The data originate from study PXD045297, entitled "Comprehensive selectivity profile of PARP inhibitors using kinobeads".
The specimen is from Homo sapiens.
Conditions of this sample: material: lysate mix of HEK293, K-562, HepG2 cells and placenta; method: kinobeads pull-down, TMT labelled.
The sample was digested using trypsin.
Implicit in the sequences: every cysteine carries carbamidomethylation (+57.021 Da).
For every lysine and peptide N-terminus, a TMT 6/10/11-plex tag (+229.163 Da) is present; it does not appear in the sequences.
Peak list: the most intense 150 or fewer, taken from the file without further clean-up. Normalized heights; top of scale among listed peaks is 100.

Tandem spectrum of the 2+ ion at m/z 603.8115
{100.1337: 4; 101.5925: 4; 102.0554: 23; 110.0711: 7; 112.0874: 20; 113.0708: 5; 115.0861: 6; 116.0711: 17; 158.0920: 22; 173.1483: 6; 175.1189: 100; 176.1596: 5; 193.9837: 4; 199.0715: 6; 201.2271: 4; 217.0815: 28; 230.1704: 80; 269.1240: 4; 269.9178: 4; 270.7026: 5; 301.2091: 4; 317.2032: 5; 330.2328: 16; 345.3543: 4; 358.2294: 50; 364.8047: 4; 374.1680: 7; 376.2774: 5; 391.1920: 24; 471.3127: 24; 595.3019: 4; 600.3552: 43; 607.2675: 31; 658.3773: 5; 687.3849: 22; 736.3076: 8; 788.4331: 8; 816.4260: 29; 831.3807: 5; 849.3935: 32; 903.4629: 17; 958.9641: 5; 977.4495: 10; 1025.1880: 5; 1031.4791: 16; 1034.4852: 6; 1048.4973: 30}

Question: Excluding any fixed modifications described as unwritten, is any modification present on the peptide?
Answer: None.

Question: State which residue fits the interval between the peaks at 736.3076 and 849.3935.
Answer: A gap of 113.0859 fits leucine or isoleucine (L/I), residue mass 113.0841.

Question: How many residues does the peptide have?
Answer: Length: 8 residues.

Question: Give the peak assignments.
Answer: Imm-E (102.06), Imm-R-NH3 (112.09), y_1-NH3 (158.09), y_1 (175.12), int. ES-H2O (199.07), int. ES (217.08), whole tag (230.17), a_1 (330.23), b_1 (358.23), y_3-NH3 (374.17), y_3 (391.19), b_2 (471.31), prec-NH3^2+ (595.30), b_3 (600.36), y_5 (607.27), b_4 (687.38), y_6 (736.31), a_5 (788.43), b_5 (816.43), y_7-H2O (831.38), y_7 (849.39), b_6 (903.46)

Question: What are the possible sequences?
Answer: QIESESER
Chance of being right: 99%

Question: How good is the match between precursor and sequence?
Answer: We calculate m/z 603.8118, so the error is -0.5 ppm.

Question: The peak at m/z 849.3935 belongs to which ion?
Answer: Assignment for m/z 849.3935: y_7, i.e. the last 7 residues (IESESER), charge 1+.

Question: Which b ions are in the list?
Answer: b1, b2, b3, b4, b5 and b6.